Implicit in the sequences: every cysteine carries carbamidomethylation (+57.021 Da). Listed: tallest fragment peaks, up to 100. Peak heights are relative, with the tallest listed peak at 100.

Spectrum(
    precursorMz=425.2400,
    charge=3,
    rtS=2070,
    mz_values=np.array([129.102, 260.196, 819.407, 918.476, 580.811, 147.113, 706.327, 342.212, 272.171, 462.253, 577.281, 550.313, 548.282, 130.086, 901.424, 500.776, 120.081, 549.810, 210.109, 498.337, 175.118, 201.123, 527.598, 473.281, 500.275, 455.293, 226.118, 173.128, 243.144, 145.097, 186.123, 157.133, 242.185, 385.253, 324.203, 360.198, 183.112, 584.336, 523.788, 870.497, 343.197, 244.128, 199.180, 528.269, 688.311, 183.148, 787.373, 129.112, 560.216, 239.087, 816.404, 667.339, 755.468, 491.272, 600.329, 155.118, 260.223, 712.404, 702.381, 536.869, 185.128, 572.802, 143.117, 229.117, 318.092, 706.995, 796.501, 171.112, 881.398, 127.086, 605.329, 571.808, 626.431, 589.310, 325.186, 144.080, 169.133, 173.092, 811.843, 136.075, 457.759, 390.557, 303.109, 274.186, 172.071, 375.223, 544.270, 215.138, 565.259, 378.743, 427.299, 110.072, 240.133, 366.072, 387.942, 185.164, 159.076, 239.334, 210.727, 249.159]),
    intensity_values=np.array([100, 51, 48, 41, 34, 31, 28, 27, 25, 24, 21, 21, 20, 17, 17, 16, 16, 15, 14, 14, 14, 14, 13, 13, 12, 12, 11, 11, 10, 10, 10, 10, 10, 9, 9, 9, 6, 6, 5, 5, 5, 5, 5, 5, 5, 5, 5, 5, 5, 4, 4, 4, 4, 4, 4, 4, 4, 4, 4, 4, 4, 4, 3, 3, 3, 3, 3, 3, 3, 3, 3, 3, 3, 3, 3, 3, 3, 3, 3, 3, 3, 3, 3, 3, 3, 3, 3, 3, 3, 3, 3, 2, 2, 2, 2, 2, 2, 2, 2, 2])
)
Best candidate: VQKVLEDSDLK (confidence 0.99)
PTMs: none | Chemical formula: C55H96N14O20 | Precursor mass error: +4.4 ppm | Share of listed intensity explained: 41% | Bonds covered: 9 of 10 | Protein's organism: Homo sapiens | Neutral mass: 1272.698 Da
Assigned peaks: [(147.113, "y(1)"), (260.196, "y(2)"), (375.223, "y(3)"), (462.253, "y(4)"), (577.281, "y(5)"), (706.327, "y(6)"), (819.407, "y(7)"), (918.476, "y(8)"), (523.788, "y(9)++"), (455.293, "b(4)"), (129.102, "y(1)-H2O"), (130.086, "y(1)-NH3"), (242.185, "y(2)-H2O"), (688.311, "y(6)-H2O"), (427.299, "a(4)"), (318.092, "int DSD")]

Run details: This one is from Homo sapiens. Dissociation method: HCD.